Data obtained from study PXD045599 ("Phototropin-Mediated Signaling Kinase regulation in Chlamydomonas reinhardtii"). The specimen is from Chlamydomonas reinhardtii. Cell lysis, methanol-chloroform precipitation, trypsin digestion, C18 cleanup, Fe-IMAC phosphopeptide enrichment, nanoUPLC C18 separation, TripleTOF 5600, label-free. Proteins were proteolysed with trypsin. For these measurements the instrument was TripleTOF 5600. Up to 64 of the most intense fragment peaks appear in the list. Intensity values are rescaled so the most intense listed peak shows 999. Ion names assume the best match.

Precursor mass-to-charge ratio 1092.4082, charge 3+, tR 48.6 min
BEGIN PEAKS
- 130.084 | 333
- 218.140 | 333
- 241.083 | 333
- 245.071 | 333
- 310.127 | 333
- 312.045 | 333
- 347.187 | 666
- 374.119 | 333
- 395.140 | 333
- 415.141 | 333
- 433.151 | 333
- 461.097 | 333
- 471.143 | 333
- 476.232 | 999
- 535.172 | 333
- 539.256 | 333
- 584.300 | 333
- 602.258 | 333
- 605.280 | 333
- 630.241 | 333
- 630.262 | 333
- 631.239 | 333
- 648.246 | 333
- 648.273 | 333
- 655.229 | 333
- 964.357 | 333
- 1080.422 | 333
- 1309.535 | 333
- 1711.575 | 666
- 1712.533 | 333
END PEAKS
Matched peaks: 130.084 -> y1-NH3, 347.187 -> y3, 374.119 -> internal DEE, 476.232 -> y4, 535.172 -> b5, 605.280 -> y5, 630.262 -> b6-H2O, 631.239 -> b6-NH3, 648.273 -> b6, 655.229 -> y11(2+), 964.357 -> y8, 1711.575 -> y15
Sequence: M(+15.99)GTNDLPETTDDEEGDDDDDDDEDEEEAK (90%)
Formula: C124H183N31O71S
Explained intensity: 47%
Cleavages seen: 8 of 28
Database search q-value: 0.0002
Observed mass: 3274.203 Da